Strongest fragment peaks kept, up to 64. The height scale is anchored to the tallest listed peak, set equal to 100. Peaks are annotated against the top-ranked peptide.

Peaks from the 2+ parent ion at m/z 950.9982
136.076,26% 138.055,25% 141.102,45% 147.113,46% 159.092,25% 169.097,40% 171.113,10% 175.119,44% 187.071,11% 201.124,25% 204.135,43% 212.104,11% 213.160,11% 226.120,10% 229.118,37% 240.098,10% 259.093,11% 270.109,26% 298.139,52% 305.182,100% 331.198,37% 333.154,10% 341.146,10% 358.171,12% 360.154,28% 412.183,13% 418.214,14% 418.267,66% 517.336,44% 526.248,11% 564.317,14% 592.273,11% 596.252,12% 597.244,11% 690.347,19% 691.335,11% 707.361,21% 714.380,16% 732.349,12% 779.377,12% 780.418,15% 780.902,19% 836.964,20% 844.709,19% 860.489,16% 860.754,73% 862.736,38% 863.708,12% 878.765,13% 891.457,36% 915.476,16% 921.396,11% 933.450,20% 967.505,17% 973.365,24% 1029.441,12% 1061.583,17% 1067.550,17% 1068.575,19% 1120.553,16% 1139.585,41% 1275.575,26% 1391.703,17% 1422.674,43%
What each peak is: 147.113 -> y1 | 201.124 -> a2 | 204.135 -> y2 | 229.118 -> b2 | 298.139 -> int PAE | 305.182 -> y3 | 412.183 -> int PAEN | 418.267 -> y4 | 517.336 -> y5 | 1061.583 -> y10 | 1391.703 -> y13
Possible peptides:
1. IDLPAENSNSETIVITGK: probable
Modified residues: none | Bonds covered: 8 of 17 | Observed mass: 1899.982 Da | Order not fixed by the main ion series: I1-D2, L3-A5, E6-S8, N9-I13

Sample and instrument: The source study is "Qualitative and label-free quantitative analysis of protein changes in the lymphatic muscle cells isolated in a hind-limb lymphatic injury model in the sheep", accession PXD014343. In terms of species, the sample is from Ovis aries. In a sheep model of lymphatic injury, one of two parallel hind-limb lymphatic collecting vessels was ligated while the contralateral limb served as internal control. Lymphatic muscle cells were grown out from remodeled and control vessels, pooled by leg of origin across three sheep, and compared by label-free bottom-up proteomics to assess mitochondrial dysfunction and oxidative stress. Recorded for this sample: material: primary lymphatic muscle cells (cultured); medium: DMEM high glucose with 10% fetal bovine serum; pooling: cells pooled from three sheep by leg of origin. Proteins were proteolysed with trypsin. Note that the instrument was Q Exactive.